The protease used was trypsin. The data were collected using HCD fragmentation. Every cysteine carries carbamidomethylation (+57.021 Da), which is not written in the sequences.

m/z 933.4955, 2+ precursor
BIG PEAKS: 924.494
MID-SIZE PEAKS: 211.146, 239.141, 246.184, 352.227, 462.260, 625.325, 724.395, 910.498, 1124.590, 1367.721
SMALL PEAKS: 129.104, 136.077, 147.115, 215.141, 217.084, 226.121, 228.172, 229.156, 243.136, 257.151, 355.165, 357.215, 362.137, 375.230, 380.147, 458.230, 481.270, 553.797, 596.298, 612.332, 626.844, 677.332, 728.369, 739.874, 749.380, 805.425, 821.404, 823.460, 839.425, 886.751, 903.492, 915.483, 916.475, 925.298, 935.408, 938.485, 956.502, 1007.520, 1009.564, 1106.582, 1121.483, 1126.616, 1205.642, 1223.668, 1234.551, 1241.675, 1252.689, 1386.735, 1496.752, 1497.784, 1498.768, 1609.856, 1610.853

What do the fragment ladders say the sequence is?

The uncharged mass of the precursor at m/z 933.4955 (2+) is 1864.976 Da.

y ions, from the C-terminus, starting at water plus a proton (19.018):
y1 147.115: +128.097 = K
y2 246.184: +99.069 = V
y3 375.230: +129.046 = E
y4 462.260: +87.030 = S
y5 625.325: +163.065 = Y
y6 724.395: +99.070 = V
y7 823.460: +99.065 = V
y8 910.498: +87.038 = S
y9 1009.564: +99.066 = V
y10 1124.590: +115.026 = D
y11 1252.689: +128.099 = K
y12 1367.721: +115.032 = D
y13 1496.752: +129.031 = E
Taking the last y ion from MH+ leaves 369.23 = a gap (residues unknown)

b ladder (N-terminus first), start = proton (1.007):
b2 257.151: +256.144 = a gap (could be K + Q, in either order)
b 956.502: +699.351 = a gap (residues unknown)
b 1241.675: +285.173 = a gap (residues unknown)

Across the two ladders, b 257.151 to the complement of y 1496.752: 113.09 = L/I

What the steps support is [256.144]LEDKDVSVVYSEVK; they leave the rest open. I and L are not distinguished.

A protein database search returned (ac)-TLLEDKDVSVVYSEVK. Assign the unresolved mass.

The gap of 256.144 is (ac)-TL, calculated 256.142.
The peptide's calculated mass is 1864.967 Da.

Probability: 99%
Fragment matches: 147.12 [y1 +K], 246.18 [y2 +V], 375.23 [y3 +E], 462.26 [y4 +S], 625.33 [y5 +Y], 724.40 [y6 +V], 823.46 [y7 +V], 910.50 [y8 +S], 1009.56 [y9 +V], 1124.59 [y10 +D], 1252.69 [y11 +K], 626.84 [y11++], 1367.72 [y12 +D], 1496.75 [y13 +E], 1609.86 [y14 +L], 805.43 [y14++], 257.15 [b2 +(ac)-TL], 956.50 [b8], 1241.68 [b11 +SVV], 129.10 [y1-H2O], 228.17 [y2-H2O], 357.22 [y3-H2O], 1106.58 [y10-H2O], 553.80 [y10-H2O++], 739.87 [y13-H2O++], 239.14 [b2-H2O], 352.23 [b3-H2O], 481.27 [b4-H2O], 596.30 [b5-H2O], 839.43 [b7-H2O], 938.49 [b8-H2O], 1223.67 [b11-H2O], 612.33 [b11-H2O++], 1386.74 [b12-H2O], 229.16 [a2], 924.49 [precursor-H2O++], 215.14 [int(LE-CO)], 217.08 [int(SE)], 243.14 [int(LE)], 362.14 [int(YSE-H2O)], 380.15 [int(YSE)], 458.23 [int(DKDV)], 136.08 [immonium Y]